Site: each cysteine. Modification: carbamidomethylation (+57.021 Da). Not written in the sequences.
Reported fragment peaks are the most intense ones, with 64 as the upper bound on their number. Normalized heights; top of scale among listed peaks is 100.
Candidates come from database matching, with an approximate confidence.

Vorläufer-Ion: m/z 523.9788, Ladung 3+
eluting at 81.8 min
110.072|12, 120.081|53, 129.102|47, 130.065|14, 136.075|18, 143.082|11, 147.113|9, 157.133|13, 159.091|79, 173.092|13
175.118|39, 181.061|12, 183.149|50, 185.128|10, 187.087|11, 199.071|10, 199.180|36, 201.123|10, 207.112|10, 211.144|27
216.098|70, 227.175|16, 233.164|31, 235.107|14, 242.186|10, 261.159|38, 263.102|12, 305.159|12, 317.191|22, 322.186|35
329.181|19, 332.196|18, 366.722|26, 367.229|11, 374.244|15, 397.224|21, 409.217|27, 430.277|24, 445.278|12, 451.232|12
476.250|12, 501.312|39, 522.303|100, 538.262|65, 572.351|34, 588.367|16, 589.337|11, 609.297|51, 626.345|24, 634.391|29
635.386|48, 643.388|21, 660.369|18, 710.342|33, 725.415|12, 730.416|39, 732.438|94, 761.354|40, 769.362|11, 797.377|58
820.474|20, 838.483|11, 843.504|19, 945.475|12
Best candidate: EALKPIWPIISFR
Confidence: almost certain, 99%
Mass error: +4.3 ppm
Matched intensity: 39%
Backbone bonds with an ion: 6 of 12
Protein match: RRM domain-containing protein (A0A7M7G434)
Residues: 696-708
Measured neutral mass: 1568.915 Da
Annotated peaks: 175.118 -> y1+, 322.186 -> y2+, 409.217 -> y3+, 522.303 -> y4+, 635.386 -> y5+, 732.438 -> y6+, 366.722 -> y6++, 838.483 -> b7+, 305.159 -> y2-NH3+, 261.159 -> b5-H2O++, 634.391 -> b6-H2O+, 820.474 -> b7-H2O+, 572.351 -> b10-H2O++, 173.092 -> a2+, 397.224 -> int. PIW, 120.081 -> imm(F), 159.091 -> imm(W)
Another precursor seems to contribute: SQIFLALSTASEFR [z=3] - 216.098 -> b2+, 329.181 -> b3+, 451.232 -> y3+, 476.250 -> b4+, 538.262 -> y4+, 589.337 -> b5+, 609.297 -> y5+, 660.369 -> b6+, 710.342 -> y6+, 797.377 -> y7+

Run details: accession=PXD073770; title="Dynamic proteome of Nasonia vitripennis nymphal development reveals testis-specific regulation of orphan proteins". The sample derives from Nasonia vitripennis. Enzymatic digestion was performed using trypsin. The mass spectrometer used for acquisition was Q Exactive HF.